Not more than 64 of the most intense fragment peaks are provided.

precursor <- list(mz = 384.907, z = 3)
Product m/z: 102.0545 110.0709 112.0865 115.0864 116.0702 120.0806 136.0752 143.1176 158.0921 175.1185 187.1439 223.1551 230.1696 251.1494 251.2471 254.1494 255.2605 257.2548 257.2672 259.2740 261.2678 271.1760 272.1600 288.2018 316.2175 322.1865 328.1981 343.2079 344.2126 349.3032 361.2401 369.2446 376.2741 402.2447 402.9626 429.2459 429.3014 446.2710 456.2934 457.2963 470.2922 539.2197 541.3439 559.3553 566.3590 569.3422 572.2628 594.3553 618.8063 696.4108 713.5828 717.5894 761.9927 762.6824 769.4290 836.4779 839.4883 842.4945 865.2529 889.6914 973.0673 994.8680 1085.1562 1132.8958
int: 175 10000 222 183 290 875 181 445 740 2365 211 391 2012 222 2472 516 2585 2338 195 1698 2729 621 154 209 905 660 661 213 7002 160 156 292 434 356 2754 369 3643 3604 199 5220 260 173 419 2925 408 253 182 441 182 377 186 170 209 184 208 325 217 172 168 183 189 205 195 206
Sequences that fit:
  [+229.1629]-NIHLTGIR: firm, 99%
PTMs: a TMT 6/10/11-plex tag on the N-terminus | Monoisotopic mass: 1151.6978 Da | Matched intensity: 65% | Backbone bonds with an ion: 6 of 7 | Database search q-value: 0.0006 | Protein match: Large ribosomal subunit protein eL14 (MGAL_10B086281, A0A8B6G756)
Identified fragments:
110.0709: Imm-H
112.0865: Imm-R-NH3
158.0921: y(1)-NH3
175.1185: y(1)
223.1551: int. IH-CO
230.1696: intact tag
251.1494: int. IH
254.1494: int. LTG-H2O
271.1760: y(2)-NH3
272.1600: int. LTG
288.2018: y(2)
316.2175: a(1)
328.1981: y(3)-NH3
344.2126: b(1)
429.2459: y(4)-NH3
429.3014: a(2)
446.2710: y(4)
457.2963: b(2)
541.3439: y(5)-H2O
559.3553: y(5)
566.3590: a(3)
594.3553: b(3)
696.4108: y(6)

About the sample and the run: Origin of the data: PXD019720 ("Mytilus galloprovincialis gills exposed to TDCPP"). The biological source of the sample is Mytilus galloprovincialis. Digestion was done with trypsin. MS instrument: LTQ Orbitrap Elite.